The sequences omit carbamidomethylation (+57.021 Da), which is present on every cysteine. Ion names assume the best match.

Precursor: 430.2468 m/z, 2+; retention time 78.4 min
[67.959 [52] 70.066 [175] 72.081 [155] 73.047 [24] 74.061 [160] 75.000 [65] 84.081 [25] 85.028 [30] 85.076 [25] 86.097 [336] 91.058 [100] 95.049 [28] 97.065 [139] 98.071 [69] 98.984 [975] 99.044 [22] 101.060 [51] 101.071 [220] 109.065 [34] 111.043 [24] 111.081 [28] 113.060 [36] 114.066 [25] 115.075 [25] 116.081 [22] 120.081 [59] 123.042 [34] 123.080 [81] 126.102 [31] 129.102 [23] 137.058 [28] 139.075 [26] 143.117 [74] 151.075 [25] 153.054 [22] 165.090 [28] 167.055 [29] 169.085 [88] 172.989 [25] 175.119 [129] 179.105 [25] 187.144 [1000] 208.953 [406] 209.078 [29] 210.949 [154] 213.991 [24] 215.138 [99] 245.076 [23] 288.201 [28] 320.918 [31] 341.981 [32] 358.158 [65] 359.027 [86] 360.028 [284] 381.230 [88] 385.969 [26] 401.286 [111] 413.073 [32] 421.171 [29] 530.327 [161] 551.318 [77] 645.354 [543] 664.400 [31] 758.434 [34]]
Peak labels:
* 175.119 = y1+ +R
* 288.201 = y2+ +L
* 401.286 = y3+ +L
* 530.327 = y4+ +E
* 645.354 = y5+ +D
* 758.434 = y6+ +L
* 215.138 = b2+ +TL
* 74.061 = a1+
* 187.144 = a2+
* 358.158 = internal LDE
* 86.097 = imm L/I
Top hit: TLDELLR
Chance of being right: 98%
Elemental formula: C37H66N10O13
Error: -2.4 ppm
Matched intensity: 38%
Observed mass: 858.479 Da
Residues the ladder does not order: none

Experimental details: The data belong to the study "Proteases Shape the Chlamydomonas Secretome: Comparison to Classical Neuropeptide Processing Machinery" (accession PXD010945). The sample was obtained from Chlamydomonas reinhardtii. Recorded for this sample: material: soluble secretome of mating gametes; extract: SDS-PAGE gel slice, tryptic digest. Digestion enzyme: trypsin. Note that the instrument was Orbitrap Fusion.